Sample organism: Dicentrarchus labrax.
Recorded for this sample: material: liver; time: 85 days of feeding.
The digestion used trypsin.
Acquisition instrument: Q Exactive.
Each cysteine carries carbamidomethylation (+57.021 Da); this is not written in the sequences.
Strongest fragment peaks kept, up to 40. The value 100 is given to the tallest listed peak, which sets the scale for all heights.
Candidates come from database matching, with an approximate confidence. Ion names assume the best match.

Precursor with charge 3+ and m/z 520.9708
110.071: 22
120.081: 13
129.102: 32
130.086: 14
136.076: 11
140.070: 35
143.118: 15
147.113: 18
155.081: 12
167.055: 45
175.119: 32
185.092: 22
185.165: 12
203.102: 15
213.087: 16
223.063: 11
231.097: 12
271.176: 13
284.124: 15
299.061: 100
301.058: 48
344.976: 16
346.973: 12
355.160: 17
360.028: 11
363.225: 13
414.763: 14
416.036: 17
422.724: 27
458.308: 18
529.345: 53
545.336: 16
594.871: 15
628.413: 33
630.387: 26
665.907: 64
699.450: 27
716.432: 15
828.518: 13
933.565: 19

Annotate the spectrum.
175.119	y1
458.308	y4
529.345	y5
628.413	y6
699.450	y7
933.565	y9
545.336	y10²⁺
594.871	y11²⁺
630.387	y12²⁺
665.907	y13²⁺
716.432	y14²⁺
231.097	b2
271.176	y2-NH3
213.087	b2-H2O
284.124	b3-H2O
355.160	b4-H2O
422.724	b8-H2O²⁺
203.102	a2
110.071	imm. H

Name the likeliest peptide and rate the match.
ETAAVRPHAVAAVLR (very high, 99%)

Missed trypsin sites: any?
None.